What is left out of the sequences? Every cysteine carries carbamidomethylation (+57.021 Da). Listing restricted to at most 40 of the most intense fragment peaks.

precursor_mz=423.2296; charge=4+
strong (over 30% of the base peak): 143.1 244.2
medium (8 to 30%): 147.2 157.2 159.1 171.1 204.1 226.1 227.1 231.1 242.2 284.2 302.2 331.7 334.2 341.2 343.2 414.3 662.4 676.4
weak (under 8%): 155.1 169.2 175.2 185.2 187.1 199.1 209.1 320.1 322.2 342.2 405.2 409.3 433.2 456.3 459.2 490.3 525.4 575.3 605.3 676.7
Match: FTAPEGAVAAIHAIHGK
How sure: fairly confident, 90%
Chemical formula: C77H120N22O21
Calculated mass: 1688.8998 Da
Error: -6.2 ppm
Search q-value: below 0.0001
Protein: Uncharacterized protein (AB1Y20_013799, A0AB34IDZ1)
Protein's organism: Prymnesium parvum
Measured neutral mass: 1688.889 Da
Order taken from the database: F1-A3, P4-V8, A9-I11, A13-I14
What each peak is: 147.2 y1; 171.1 y3 2+; 187.1 y2-NH3; 204.1 y2; 231.1 b2-H2O; 302.2 b3-H2O or b6 2+; 320.1 b3; 331.7 y6 2+; 341.2 y3; 459.2 y9 2+; 525.4 y5; 662.4 y6

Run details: organism=Prymnesium parvum. Sample details: strain: 12B1; material: lyophilized cell pellet; extract: tryptic peptides (urea/SDS lysate). Proteins were proteolysed with trypsin. The instrument in this experiment was Orbitrap Fusion; ions were fragmented by HCD. Low-resolution MS/MS; allow 0.5 m/z on fragment masses.